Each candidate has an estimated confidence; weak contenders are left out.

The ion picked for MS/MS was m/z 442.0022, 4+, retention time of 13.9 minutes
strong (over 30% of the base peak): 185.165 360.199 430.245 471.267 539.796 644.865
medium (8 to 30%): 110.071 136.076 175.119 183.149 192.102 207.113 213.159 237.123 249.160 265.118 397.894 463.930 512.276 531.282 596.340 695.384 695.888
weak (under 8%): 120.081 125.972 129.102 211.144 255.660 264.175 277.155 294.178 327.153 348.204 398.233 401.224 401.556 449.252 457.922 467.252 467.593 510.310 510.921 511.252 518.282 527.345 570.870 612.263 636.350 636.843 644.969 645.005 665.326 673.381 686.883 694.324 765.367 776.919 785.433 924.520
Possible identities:
#1 VIYTPIHGSGNVPVRR [confident, 99%]
Modified residues: none; Calculated mass: 1763.9795 Da; Precursor mass error: +0.1 ppm; Source protein: Phosphoglucomutase (CPZ25_010905, A0A4P9C8Q9)
Peak labels:
m/z 644.865: y12²⁺
m/z 539.796: y10²⁺
m/z 185.165: a2
m/z 360.199: y10³⁺
m/z 430.245: y12³⁺
m/z 471.267: y9²⁺
m/z 237.123: int YT-CO
m/z 136.076: Y immonium
m/z 596.340: y11²⁺
m/z 183.149: int PI-CO
m/z 463.930: y13³⁺
m/z 213.159: b2
m/z 110.071: H immonium
m/z 695.888: y13²⁺+i
m/z 695.384: y13²⁺
m/z 397.894: y11³⁺
m/z 175.119: y1
m/z 531.282: y10-NH3²⁺
m/z 249.160: int IY-CO
m/z 265.118: int YT
m/z 636.350: y12-NH3²⁺
m/z 211.144: int PI
m/z 776.919: y14²⁺
m/z 510.310: y4-NH3
m/z 264.175: y4²⁺
m/z 527.345: y4
m/z 449.252: int TPIH
m/z 277.155: int IY
m/z 518.282: y14³⁺
m/z 255.660: y4-NH3²⁺
m/z 348.204: int PIH

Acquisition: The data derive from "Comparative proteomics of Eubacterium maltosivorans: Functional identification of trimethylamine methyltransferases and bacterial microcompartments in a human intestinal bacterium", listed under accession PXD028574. The sample derives from Eubacterium maltosivorans. Recorded for this sample: material: cells; medium: basal medium with 2.5 g/L peptone and 2.5 g/L yeast extract; time: late exponential phase. Digestion protease: trypsin. Note that the data were acquired on Orbitrap Exploris 480 with HCD fragmentation.